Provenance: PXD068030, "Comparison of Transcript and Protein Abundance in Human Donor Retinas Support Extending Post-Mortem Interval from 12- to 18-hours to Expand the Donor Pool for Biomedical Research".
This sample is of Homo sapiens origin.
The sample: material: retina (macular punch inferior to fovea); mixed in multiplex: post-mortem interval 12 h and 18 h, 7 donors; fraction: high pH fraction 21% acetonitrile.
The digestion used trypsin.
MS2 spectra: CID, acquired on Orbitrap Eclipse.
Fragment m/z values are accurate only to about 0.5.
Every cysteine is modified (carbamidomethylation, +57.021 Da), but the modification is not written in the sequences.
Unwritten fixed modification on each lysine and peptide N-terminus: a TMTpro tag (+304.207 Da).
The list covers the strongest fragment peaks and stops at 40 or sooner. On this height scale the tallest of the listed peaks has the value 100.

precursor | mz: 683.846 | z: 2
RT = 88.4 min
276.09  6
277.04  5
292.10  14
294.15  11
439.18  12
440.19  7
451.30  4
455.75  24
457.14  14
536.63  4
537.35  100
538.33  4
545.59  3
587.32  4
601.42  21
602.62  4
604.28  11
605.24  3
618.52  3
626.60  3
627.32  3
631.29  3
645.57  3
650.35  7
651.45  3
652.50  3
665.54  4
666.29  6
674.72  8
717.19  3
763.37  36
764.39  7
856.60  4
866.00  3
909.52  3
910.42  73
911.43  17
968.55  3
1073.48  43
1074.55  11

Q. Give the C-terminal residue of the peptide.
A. It is phenylalanine (F).

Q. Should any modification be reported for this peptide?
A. None.

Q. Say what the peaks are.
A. {"294.15": "y2", "457.14": "y3", "604.28": "y4", "717.19": "y5", "650.35": "b3", "763.37": "b4", "910.42": "b5", "1073.48": "b6", "276.09": "y2-H2O", "439.18": "y3-H2O", "674.72": "parent-H2O^2", "605.24": "y4 M+1", "651.45": "b3 M+1", "764.39": "b4 M+1", "911.43": "b5 M+1", "1074.55": "b6 M+1"}

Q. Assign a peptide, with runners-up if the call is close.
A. {"DTEIFYQF": "high"}

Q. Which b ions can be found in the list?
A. b3, b4, b5 and b6.

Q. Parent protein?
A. Prolyl endopeptidase (PREP, P48147), residues 391 to 398.

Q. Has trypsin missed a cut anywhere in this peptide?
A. There are none.

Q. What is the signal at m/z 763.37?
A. At m/z 763.37: b4, corresponding to the first 4 residues (DTEI), charge 1+.